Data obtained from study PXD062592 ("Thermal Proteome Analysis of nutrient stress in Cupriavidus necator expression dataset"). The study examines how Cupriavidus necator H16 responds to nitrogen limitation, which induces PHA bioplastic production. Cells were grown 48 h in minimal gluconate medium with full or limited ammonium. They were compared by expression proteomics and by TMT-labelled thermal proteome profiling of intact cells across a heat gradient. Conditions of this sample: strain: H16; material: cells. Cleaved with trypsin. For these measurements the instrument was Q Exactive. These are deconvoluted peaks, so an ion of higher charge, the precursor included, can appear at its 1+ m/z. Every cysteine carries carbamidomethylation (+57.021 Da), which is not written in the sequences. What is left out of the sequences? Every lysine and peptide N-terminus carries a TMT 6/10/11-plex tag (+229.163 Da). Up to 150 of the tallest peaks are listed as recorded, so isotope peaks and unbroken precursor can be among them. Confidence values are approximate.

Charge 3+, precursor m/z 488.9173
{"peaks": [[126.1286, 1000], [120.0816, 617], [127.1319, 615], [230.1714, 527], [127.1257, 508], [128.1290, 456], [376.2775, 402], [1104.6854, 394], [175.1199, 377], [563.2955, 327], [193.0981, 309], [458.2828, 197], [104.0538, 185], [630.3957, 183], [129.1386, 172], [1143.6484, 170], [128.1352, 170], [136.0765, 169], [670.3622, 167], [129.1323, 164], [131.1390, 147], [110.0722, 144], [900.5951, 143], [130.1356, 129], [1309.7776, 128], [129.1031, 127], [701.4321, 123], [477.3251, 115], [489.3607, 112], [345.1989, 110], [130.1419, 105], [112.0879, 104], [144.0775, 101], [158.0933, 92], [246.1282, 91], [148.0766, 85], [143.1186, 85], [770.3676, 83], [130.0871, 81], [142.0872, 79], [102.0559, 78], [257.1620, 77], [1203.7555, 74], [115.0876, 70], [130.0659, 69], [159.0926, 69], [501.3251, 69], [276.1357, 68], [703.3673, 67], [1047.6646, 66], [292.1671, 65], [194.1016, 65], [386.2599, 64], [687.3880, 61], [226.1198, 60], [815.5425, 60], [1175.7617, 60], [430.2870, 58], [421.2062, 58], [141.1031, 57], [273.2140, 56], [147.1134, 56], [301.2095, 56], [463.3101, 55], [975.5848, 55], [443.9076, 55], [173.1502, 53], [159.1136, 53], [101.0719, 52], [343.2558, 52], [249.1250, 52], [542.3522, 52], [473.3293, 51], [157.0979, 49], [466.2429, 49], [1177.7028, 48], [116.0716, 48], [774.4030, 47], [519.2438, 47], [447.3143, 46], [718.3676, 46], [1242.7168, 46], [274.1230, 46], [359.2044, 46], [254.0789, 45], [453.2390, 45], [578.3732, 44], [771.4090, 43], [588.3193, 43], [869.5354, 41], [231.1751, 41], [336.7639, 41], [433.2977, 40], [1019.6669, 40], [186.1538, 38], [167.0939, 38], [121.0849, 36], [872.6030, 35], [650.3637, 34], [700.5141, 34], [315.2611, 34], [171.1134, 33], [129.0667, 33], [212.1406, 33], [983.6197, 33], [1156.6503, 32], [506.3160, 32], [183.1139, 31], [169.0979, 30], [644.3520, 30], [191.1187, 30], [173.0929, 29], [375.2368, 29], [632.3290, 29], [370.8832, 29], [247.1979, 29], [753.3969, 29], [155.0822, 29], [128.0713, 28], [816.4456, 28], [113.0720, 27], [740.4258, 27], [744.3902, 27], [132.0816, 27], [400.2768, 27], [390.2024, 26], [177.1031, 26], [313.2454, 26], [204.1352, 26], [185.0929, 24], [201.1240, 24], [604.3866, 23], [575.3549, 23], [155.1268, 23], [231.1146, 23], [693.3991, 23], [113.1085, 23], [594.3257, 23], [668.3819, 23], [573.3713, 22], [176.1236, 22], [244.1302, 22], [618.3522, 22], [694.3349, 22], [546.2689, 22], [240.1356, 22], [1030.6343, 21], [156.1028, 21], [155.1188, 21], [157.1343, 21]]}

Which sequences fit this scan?
1. DLPDTMPQYR | 99%

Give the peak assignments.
[(175.12, "y1"), (466.24, "y3"), (563.30, "y4"), (694.33, "y5"), (345.20, "b1"), (458.28, "b2"), (670.36, "b4"), (771.41, "b5"), (158.09, "y1-NH3"), (546.27, "y4-NH3"), (753.40, "b5-H2O"), (430.29, "a2"), (101.07, "Imm-Q"), (104.05, "Imm-M"), (112.09, "Imm-R-NH3"), (136.08, "Imm-Y"), (230.17, "intact tag"), (126.13, "reporter"), (127.13, "reporter"), (127.13, "reporter"), (128.13, "reporter"), (128.14, "reporter"), (129.13, "reporter"), (129.14, "reporter"), (130.14, "reporter"), (130.14, "reporter"), (131.14, "reporter"), (176.12, "y1 iso1"), (231.18, "intact tag iso1")]

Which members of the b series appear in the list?
b1, b2, b4 and b5.

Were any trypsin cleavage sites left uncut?
None present.